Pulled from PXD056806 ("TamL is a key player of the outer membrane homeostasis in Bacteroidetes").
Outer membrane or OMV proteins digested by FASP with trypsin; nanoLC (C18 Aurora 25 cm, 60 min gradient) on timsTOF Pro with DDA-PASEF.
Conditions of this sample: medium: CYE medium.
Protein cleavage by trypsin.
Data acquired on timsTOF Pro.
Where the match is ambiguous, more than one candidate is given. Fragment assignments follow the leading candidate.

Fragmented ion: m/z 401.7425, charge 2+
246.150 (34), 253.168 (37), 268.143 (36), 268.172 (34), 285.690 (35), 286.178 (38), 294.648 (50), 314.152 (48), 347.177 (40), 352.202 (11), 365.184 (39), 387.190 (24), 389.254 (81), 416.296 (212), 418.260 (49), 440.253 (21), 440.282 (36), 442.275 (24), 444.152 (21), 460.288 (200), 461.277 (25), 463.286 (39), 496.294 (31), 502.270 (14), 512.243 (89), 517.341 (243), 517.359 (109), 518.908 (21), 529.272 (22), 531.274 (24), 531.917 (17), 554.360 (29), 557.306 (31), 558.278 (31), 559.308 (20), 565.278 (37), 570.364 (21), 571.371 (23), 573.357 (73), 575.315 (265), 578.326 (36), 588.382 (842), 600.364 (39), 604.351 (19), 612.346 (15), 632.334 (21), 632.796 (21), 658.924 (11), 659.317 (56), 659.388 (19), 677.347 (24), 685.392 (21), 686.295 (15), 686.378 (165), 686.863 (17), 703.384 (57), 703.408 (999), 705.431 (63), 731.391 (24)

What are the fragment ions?
y3 +LRK = 416.296, y4 +T = 517.341, y5 +A = 588.382, y6 +D = 703.408, y6++ = 352.202, b4 = 387.190, y5-H2O = 570.364, y5-H2O++ = 285.690, y5-NH3++ = 286.178, y6-H2O = 685.392, y6-NH3 = 686.378, int ATLR = 442.275

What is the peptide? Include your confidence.
VDATLRK
Posterior probability: 90%

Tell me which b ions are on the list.
b4.